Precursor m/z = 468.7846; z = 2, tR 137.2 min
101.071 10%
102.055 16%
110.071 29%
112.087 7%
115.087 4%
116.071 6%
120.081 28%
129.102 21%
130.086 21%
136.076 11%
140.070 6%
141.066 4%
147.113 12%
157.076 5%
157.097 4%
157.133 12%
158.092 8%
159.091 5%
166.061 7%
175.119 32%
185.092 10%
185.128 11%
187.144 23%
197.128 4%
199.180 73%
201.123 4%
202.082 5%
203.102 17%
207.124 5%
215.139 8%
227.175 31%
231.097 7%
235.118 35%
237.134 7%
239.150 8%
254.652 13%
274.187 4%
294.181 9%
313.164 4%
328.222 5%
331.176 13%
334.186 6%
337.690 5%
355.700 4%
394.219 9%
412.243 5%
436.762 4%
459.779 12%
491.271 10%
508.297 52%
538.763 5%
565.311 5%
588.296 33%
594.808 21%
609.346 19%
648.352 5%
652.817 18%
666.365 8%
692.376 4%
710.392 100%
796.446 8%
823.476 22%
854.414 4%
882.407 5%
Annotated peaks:
- Imm-H, 110.071
- Imm-R-NH3, 112.087
- y1-NH3, 158.092
- y1, 175.119
- internal TT-H2O, 185.092
- internal LT-CO, 187.144
- internal LT-H2O, 197.128
- a2, 199.180
- internal TT, 203.102
- internal PH-CO, 207.124
- internal LT, 215.139
- b2, 227.175
- internal PH, 235.118
- internal HV, 237.134
- y4^2+, 254.652
- y2, 274.187
- b3, 328.222
- internal PHV, 334.186
- y6^2+, 355.700
- y3-NH3, 394.219
- y7^2+, 412.243
- prec-H2O^2+, 459.779
- y4-NH3, 491.271
- y4, 508.297
- y5, 609.346
- y6-H2O, 692.376
- y6, 710.392
- y7, 823.476
Leading candidate: ILTTPHVR (high)
Elemental formula: C42H73N13O11
Error: -0.6 ppm
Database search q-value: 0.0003

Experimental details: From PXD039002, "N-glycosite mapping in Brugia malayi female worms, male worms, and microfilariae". The specimen is from Brugia malayi. Sample details: material: whole worms; time: adult male; treatment: PNGase F deglycosylation in 18O water; extract: total tryptic peptides (no enrichment). Peptides were generated by digestion with trypsin. These spectra were measured on Q Exactive.